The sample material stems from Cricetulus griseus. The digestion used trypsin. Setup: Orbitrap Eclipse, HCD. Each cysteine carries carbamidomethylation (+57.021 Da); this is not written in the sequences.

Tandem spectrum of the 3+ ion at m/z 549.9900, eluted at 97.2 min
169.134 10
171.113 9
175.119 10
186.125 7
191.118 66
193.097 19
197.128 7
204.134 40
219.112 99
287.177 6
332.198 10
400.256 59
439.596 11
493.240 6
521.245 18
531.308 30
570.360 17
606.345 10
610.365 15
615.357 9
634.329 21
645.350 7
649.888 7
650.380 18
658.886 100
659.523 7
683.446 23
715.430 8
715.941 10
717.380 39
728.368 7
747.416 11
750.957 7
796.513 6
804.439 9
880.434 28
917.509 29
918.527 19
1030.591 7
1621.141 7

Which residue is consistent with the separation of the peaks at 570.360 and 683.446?
The spacing comes out at 113.086. That corresponds to leucine or isoleucine (L/I), residue mass 113.084.

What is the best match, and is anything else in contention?
  FALPTANHILGLPVGK, near certain

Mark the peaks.
658.886 y13^2+; 219.112 b2; 191.118 a2; 400.256 y4; 204.134 y2; 683.446 y7; 634.329 internal PTANHI; 650.380 y13-NH3^2+; 521.245 internal PTANH; 570.360 y6; 610.365 y12^2+; 439.596 y13^3+; 169.134 internal PV-CO; 332.198 b3; 171.113 internal LG; 715.430 y14^2+; 186.125 y2-H2O; 750.957 y15^2+; 1030.591 y10-NH3; 649.888 y13-H2O^2+; 197.128 internal PV